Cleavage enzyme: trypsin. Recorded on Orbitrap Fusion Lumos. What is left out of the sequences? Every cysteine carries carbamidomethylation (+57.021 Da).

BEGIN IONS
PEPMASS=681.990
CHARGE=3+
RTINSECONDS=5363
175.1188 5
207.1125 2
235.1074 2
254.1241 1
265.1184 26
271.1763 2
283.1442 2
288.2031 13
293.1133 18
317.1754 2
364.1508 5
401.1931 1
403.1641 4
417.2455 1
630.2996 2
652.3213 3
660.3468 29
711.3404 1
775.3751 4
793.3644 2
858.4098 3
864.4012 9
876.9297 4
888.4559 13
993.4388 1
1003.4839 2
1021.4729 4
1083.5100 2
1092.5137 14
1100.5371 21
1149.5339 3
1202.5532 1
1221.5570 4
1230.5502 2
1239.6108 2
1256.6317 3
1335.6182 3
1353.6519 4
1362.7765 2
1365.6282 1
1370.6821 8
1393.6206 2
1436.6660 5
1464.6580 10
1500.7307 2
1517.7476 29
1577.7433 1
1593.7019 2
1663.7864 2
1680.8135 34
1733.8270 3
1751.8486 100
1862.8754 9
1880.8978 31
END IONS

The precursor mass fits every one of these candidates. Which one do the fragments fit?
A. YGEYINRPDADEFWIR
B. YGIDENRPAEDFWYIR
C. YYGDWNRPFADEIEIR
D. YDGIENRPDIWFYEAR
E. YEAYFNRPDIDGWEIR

Chosen: E (YEAYFNRPDIDGWEIR). Matched b and y ions: 3 for A, 4 for B, 4 for C, 2 for D and 16 for E.

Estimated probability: 0.99
Marked peaks: {"175.1188": "y1", "207.1125": "internal-AY-CO", "235.1074": "internal-AY", "265.1184": "a2", "271.1763": "y2-NH3", "288.2031": "y2", "293.1133": "b2", "364.1508": "b3", "417.2455": "y3", "660.3468": "y5", "775.3751": "y6", "888.4559": "y7", "1003.4839": "y8", "1083.5100": "y9-NH3", "1100.5371": "y9", "1239.6108": "y10-NH3", "1256.6317": "y10", "1353.6519": "y11-NH3", "1370.6821": "y11", "1500.7307": "y12-NH3", "1517.7476": "y12", "1663.7864": "y13-NH3", "1680.8135": "y13", "1733.8270": "y14-H2O", "1751.8486": "y14", "1862.8754": "y15-H2O", "1880.8978": "y15"}